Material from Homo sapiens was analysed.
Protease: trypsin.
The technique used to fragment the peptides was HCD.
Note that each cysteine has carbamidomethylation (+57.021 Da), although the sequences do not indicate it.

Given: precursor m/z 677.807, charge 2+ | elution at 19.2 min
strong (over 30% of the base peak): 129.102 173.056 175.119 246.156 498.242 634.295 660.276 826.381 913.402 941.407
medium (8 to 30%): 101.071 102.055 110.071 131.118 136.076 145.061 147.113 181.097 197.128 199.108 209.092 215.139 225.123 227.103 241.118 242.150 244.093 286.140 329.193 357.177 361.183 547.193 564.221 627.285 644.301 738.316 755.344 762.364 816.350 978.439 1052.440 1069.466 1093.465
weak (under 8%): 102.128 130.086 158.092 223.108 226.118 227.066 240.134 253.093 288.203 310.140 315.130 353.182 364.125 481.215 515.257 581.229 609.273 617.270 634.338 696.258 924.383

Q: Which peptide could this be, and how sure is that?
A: [Carbamyl]-ELQDAQEHDAR (prob. 99%)

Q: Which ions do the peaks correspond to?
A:
m/z 101.071: imm. Q
m/z 102.055: imm. E
m/z 110.071: imm. H
m/z 145.061: a1
m/z 158.092: y1-NH3
m/z 173.056: b1
m/z 175.119: y1
m/z 242.150: internal LQ
m/z 244.093: internal QD
m/z 246.156: y2
m/z 253.093: internal HD
m/z 286.140: b2
m/z 315.130: internal QDA
m/z 357.177: internal LQD
m/z 361.183: y3
m/z 481.215: y4-NH3
m/z 498.242: y4
m/z 609.273: y5-H2O
m/z 627.285: y5
m/z 738.316: y6-NH3
m/z 755.344: y6
m/z 826.381: y7
m/z 924.383: y8-NH3
m/z 941.407: y8
m/z 1052.440: y9-NH3
m/z 1069.466: y9